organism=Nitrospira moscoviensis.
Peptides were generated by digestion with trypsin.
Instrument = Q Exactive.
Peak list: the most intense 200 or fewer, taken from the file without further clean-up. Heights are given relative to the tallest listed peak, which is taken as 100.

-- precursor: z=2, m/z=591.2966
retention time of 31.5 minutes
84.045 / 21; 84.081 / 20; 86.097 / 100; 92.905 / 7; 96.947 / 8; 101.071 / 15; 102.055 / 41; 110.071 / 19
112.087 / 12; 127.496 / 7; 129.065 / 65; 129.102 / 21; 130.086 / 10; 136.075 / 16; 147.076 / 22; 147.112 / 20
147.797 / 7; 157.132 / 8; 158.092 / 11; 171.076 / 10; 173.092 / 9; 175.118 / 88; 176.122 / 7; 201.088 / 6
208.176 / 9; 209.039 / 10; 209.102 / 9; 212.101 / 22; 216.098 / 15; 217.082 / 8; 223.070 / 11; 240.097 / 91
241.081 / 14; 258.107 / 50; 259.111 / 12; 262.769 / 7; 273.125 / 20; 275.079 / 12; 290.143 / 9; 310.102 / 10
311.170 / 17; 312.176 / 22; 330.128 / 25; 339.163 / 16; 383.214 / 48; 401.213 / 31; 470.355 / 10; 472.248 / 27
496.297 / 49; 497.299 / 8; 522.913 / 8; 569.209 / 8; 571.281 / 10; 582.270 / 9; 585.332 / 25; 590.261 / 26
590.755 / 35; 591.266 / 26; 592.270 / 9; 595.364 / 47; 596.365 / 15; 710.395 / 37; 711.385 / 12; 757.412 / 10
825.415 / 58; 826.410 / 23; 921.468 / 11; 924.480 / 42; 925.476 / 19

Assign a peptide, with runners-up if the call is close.
EQVDDVLAHR [99%]

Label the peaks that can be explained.
86.097 immonium L/I | 240.097 b2-18 | 175.118 y1 | 825.415 y7 | 258.107 b2 | 496.297 y4 | 383.214 y3 | 595.364 y5 | 924.480 y8 | 102.055 a1 | 710.395 y6 | 330.128 internal VDD | 312.176 y2 | 84.045 immonium E-18 | 925.476 y8 M+1 | 110.071 immonium H | 339.163 b3-18 | 596.365 y5 M+1 | 101.071 immonium Q | 241.081 b2-17 | 259.111 b2 M+1 | 112.087 immonium R-17 | 158.092 y1-17 | 209.102 internal AH | 497.299 y4 M+1 | 176.122 y1 M+1

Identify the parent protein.
Alanine racemase (alr, A0A0K2GBC5), residues 93 to 102.

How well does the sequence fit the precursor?
Since the calculated m/z is 591.2991, the error works out to -4.2 ppm.

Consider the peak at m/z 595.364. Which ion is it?
You are looking at y5 at m/z 595.364, which corresponds to the last 5 residues (VLAHR), charge 1+.

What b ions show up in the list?
b2.